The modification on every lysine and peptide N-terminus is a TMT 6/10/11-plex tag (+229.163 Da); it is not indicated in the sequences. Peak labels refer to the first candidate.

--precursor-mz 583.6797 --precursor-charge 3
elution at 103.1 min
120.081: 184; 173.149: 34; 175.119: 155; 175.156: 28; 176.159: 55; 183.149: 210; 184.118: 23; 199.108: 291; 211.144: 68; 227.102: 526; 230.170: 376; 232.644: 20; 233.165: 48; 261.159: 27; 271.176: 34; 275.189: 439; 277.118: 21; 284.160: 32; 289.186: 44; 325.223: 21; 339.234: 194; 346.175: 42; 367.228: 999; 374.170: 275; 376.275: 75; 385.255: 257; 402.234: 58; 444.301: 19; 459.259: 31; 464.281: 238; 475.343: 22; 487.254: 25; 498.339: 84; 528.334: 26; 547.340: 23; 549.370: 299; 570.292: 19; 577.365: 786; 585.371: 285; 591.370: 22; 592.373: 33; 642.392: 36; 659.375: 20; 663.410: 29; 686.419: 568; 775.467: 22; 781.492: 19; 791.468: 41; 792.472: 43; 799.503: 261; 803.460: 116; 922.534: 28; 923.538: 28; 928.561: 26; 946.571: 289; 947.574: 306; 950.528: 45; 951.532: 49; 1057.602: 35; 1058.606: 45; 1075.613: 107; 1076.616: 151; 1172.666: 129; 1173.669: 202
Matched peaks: 175.119: y_1 +R, 385.255: y_3 +PI, 498.339: y_4 +I, 585.371: y_5 +S, 686.419: y_6 +T, 799.503: y_7 +L, 946.571: y_8 +F, 1075.613: y_9 +E, 1172.666: y_10 +P, 367.228: b_1 +H, 184.118: b_1 2+, 464.281: b_2 +P, 232.644: b_2 2+, 577.365: b_3 +I, 289.186: b_3 2+, 803.460: b_5 +PE, 402.234: b_5 2+, 950.528: b_6 +F, 271.176: y_2-NH3, 781.492: y_7-H2O, 928.561: y_8-H2O, 1057.602: y_9-H2O, 339.234: a_1, 549.370: a_3, 775.467: a_5, 922.534: a_6, 183.149: int PI-CO, 199.108: int PE-CO, 211.144: int PI, 227.102: int PE, 233.165: int FL-CO, 261.159: int FL, 277.118: int EF, 374.170: int PEF, 487.254: int IPEF, 120.081: F immonium, 230.170: intact tag, 923.538: a_6 isotope, 947.574: y_8 isotope, 951.532: b_6 isotope, 1058.606: y_9-H2O isotope
Call: HPIPEFLTSIPIR [99%]
Modified residues: only the fixed ones | Monoisotopic mass: 1748.0188 Da | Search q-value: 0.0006 | Neutral mass: 1748.017 Da | Stretches of unproven order: P11-I12

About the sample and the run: The sample derives from Drosophila melanogaster. Experimental condition: run type: fraction series; strain: w1118; material: thorax (skeletal muscle), male; mixed conditions: age 1 week and 8 weeks; fraction: 7. Proteins were proteolysed with trypsin. Spectra were recorded on Orbitrap Fusion using HCD fragmentation.